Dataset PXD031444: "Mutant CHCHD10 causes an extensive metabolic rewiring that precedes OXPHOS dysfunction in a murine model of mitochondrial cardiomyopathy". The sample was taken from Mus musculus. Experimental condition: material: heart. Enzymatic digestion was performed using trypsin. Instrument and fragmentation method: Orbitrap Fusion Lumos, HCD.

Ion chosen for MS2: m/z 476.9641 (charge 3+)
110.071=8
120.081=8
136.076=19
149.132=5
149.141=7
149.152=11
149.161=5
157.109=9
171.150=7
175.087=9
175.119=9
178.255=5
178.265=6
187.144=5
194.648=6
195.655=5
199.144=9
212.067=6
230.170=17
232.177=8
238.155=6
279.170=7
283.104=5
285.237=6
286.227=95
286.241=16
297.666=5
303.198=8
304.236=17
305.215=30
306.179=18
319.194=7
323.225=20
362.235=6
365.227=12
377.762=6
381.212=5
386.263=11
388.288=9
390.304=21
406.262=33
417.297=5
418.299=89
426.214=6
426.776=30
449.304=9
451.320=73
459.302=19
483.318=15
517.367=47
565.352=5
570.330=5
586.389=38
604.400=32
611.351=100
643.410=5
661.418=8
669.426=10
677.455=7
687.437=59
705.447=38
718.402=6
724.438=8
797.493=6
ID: [+304.2071]-IVSTLC[+57.0215]K[+304.2071]
Match probability: 99%
Formula: C51[13C]14H115N11[15N]4O17S
Calculated monoisotopic mass: 1427.8667 Da
Mass error: +2.6 ppm
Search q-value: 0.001
From protein: Atypical kinase COQ8A, mitochondrial (Coq8a, Q60936)
Organism: Mus musculus
Fragment assignments:
  297.666 y2-17^2
  305.215 intact tag
  306.179 y2^2
  390.304 a1
  418.299 b1
  451.320 y1
  517.367 b2
  586.389 b3-18
  604.400 b3
  611.351 y2
  677.455 a4
  687.437 b4-18
  705.447 b4
  724.438 y3